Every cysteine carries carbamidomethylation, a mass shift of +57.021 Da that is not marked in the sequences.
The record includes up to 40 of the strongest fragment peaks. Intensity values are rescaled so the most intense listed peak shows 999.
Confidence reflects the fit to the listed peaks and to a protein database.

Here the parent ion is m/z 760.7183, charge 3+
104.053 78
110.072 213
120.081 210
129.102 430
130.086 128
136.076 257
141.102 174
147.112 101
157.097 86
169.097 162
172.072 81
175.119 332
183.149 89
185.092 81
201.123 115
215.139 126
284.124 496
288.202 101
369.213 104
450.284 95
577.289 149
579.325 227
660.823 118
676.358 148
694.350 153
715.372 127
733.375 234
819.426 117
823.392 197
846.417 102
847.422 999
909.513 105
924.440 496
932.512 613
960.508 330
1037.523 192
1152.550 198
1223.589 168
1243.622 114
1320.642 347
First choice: CRLFVGNLPADITEDEFKR 99%
PTMs: only the fixed ones
Formula: C100H158N28O31S
Calculated monoisotopic mass: 2279.1369 Da
Mass error: -1.7 ppm
Matched intensity: 83%
Bond coverage: 14 of 18
Source protein: Splicing factor, proline- and glutamine-rich (SFPQ, P23246)
Precursor neutral mass: 2279.133 Da
Residues whose order the peaks leave open: C1-F4, F17-K18
Explained peaks: 175.119 = y1 +R, 450.284 = y3 +FK, 579.325 = y4 +E, 694.350 = y5 +D, 823.392 = y6 +E, 924.440 = y7 +T, 1037.523 = y8 +I, 1152.550 = y9 +D, 1223.589 = y10 +A, 1320.642 = y11 +P, 660.823 = y11(2+), 577.289 = b4, 676.358 = b5 +V, 733.375 = b6 +G, 847.422 = b7 +N, 960.508 = b8 +L, 1243.622 = b11 +PAD, 715.372 = b6-18, 819.426 = a7, 932.512 = a8, 129.102 = internal-VG-28, 141.102 = internal-PA-28, 157.097 = internal-VG, 169.097 = internal-PA, 172.072 = internal-GN, 215.139 = internal-IT, 284.124 = internal-PAD, 120.081 = immonium F

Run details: The sample was taken from Homo sapiens. Sample details: material: peripheral blood mononuclear cells; treatment: untreated control; extract: nuclear proteins; method: Q Exactive LC-MS/MS. The proteins had been digested by trypsin. Tandem mass spectra were obtained by HCD.